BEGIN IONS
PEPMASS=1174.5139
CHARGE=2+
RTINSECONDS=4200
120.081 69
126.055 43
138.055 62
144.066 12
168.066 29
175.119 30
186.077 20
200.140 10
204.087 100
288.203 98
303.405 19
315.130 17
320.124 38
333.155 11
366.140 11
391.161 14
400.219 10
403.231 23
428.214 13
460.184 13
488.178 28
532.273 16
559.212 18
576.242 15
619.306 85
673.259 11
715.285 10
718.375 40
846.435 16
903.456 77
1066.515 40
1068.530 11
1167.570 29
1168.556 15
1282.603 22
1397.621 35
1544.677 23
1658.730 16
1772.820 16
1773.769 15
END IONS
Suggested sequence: GDFANANNFDN(deam)TYGQVSEDLR 98%
Formula: C99H142N28O39
Theoretical neutral mass: 2346.9989 Da
Precursor error: +6.1 ppm
Matched intensity: 64%
Bond coverage: 17 of 20
From protein: Fibrinogen alpha chain (Fga, E9PV24)
Protein positions: 116-136
Organism: Mus musculus
Fragment matches: {"y1": 175.119, "y2": 288.203, "y3": 403.231, "y4": 532.273, "y5": 619.306, "y6": 718.375, "y7": 846.435, "y8": 903.456, "y9": 1066.515, "y10": 1167.570, "y11": 1282.603, "y12": 1397.621, "y13": 1544.677, "y14": 1658.730, "b3": 320.124, "b4": 391.161, "b6": 576.242, "b5-NH3": 488.178, "b6-NH3": 559.212, "b7-NH3": 673.259, "int FAN": 333.155, "F immonium": 120.081}

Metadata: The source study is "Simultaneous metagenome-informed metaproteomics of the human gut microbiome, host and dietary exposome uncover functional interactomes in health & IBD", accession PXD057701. Species in the dataset: Homo sapiens and Mus musculus. Digestion protease: trypsin. Fragmentation by HCD.